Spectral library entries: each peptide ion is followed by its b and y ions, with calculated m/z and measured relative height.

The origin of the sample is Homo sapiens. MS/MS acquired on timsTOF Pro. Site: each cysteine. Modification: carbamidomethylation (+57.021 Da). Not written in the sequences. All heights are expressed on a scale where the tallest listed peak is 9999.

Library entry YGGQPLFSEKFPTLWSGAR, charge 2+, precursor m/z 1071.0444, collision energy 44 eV
```
picco 221.09 int. 9999 [b2]
picco 406.17 int. 3022 [b4]
picco 576.29 int. 1395 [y5]
picco 616.31 int. 3952 [b6]
picco 689.37 int. 6742 [y6]
picco 763.38 int. 5932 [b7]
picco 790.42 int. 3371 [y7]
picco 887.47 int. 1511 [y8]
picco 979.45 int. 1163 [b9]
picco 1034.54 int. 9999 [y9]
picco 1254.62 int. 4301 [b11]
picco 1378.71 int. 1511 [y12]
```

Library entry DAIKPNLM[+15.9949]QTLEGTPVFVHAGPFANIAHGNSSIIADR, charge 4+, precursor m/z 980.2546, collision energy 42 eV
```
picco 300.16 int. 9999 [b3]
picco 361.18 int. 4314 [y3]
picco 428.25 int. 6567 [b4]
picco 525.30 int. 5488 [b5]
picco 535.27 int. 6371 [y10^2+]
picco 570.79 int. 7255 [y11^2+]
picco 627.33 int. 5292 [y12^2+]
picco 639.35 int. 3530 [b6]
picco 674.38 int. 5585 [y6]
picco 684.35 int. 7743 [y13^2+]
picco 685.85 int. 5883 [b12^2+]
picco 714.36 int. 5981 [b13^2+]
picco 752.43 int. 5488 [b7]
picco 870.44 int. 4902 [y17^2+]
picco 899.47 int. 2353 [b8]
picco 905.96 int. 7646 [y18^2+]
picco 932.48 int. 3430 [y9]
picco 974.49 int. 8432 [y19^2+]
picco 986.02 int. 3725 [b18^2+]
picco 1024.03 int. 4018 [y20^2+]
picco 1054.55 int. 4314 [b19^2+]
picco 1069.54 int. 2451 [y10]
picco 1090.06 int. 8529 [b20^2+]
picco 1097.56 int. 2549 [y21^2+]
picco 1118.58 int. 3235 [b21^2+]
picco 1140.58 int. 980 [y11]
picco 1147.10 int. 7939 [y22^2+]
picco 1195.62 int. 6664 [y23^2+]
picco 1333.18 int. 4411 [b25^2+]
picco 1339.18 int. 980 [y26^2+]
picco 1389.72 int. 8627 [b26^2+]
picco 1528.77 int. 1960 [b14]
```

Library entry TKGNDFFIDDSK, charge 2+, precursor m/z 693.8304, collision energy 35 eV
```
picco 234.14 int. 9999 [y2]
picco 349.17 int. 6176 [y3]
picco 464.20 int. 4707 [y4]
picco 516.24 int. 4265 [b5]
picco 577.28 int. 5292 [y5]
picco 663.31 int. 3381 [b6]
picco 724.35 int. 7939 [y6]
picco 810.38 int. 1617 [b7]
picco 871.42 int. 6176 [y7]
picco 986.45 int. 4411 [y8]
picco 1100.49 int. 7206 [y9]
picco 1153.52 int. 3381 [b10]
picco 1157.51 int. 6323 [y10]
```